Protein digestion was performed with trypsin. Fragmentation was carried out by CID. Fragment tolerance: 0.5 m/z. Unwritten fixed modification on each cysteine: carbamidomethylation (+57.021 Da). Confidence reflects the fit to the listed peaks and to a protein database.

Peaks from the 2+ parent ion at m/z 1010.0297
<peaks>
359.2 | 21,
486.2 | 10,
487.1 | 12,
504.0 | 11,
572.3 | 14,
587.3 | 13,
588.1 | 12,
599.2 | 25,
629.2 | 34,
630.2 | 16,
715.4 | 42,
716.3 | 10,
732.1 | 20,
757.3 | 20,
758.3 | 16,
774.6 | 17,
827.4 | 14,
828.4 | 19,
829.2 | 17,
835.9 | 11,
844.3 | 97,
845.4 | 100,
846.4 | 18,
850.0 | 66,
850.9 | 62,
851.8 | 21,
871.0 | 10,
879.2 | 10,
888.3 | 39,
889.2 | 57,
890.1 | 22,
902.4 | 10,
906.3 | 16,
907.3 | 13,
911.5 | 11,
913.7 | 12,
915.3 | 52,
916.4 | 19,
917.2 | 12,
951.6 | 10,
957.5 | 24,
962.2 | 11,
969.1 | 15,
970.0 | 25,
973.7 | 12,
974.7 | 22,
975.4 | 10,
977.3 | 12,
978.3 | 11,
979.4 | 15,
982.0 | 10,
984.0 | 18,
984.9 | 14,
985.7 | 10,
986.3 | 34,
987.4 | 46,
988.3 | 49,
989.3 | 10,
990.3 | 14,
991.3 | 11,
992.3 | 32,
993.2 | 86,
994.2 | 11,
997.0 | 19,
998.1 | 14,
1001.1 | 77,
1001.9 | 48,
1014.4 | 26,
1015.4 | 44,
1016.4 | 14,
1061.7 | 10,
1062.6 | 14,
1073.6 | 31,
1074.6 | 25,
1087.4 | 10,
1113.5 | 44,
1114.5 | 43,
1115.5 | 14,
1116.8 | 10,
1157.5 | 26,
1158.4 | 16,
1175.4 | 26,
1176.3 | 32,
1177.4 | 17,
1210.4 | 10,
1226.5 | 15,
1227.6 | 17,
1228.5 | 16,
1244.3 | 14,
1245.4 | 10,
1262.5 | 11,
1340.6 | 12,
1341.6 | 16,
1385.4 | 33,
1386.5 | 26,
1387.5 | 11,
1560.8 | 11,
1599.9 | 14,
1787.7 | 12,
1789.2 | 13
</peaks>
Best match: ELSEGYNIVGLSQGNLIGR (almost certain, 99%)
Calculated mass: 2018.0433 Da; Precursor mass error: +0.8 ppm; Matched intensity: 32%; Bonds covered: 12 of 18; Residues the ladder does not order: E1-S3, G5-Y6, N15-I17, G18-R19
Annotation:
* 572.3 = y5
* 629.2 = y6
* 757.3 = y7
* 844.3 = y8
* 957.5 = y9
* 1014.4 = y10
* 1113.5 = y11
* 1226.5 = y12
* 1340.6 = y13
* 1560.8 = y15
* 845.4 = y16²⁺
* 906.3 = b8
* 1175.4 = b11
* 1262.5 = b12
* 1787.7 = b17
* 888.3 = b8-H2O
* 987.4 = b9-H2O
* 1157.5 = b11-H2O
* 977.3 = a9
* 889.2 = b8-NH3 or y17²⁺
* 1001.1 = precursor-H2O²⁺
* 630.2 = y6+i